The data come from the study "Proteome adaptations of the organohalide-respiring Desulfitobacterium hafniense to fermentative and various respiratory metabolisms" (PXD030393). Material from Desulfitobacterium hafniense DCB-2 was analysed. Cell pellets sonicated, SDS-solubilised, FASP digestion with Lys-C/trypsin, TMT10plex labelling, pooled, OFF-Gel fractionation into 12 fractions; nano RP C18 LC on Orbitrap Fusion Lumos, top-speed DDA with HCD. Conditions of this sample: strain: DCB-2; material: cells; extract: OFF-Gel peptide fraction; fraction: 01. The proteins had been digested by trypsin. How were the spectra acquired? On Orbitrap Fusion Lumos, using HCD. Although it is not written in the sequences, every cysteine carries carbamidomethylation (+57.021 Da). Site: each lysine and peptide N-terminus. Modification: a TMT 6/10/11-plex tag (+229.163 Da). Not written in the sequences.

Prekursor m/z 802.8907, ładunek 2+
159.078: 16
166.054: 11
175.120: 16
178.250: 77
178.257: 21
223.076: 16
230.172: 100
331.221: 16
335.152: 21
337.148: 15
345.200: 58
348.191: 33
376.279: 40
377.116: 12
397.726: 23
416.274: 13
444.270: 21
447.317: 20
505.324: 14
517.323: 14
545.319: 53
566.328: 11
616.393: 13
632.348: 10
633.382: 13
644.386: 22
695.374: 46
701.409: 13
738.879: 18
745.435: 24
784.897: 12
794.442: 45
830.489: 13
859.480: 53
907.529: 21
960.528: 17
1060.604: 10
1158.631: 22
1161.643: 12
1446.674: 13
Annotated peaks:
166.054 y1 +M[Oxidation]
223.076 y2 +G
566.328 b4
695.374 b5 +E
794.442 b6 +V
397.726 b6^2
907.529 b7 +I
159.078 y2-64
230.172 cleaved tag
Hits:
- HAGAEVICTDVGM[Oxidation] - 99%
Chemical formula: C63[13C]4H110N17[15N]O23S2 | Theoretical neutral mass: 1603.7537 Da | Share of listed intensity explained: 29% | Bonds covered: 6 of 12 | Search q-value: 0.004 | Species: Desulfitobacterium hafniense | Order not fixed by the main ion series: H1-A4, C8-V11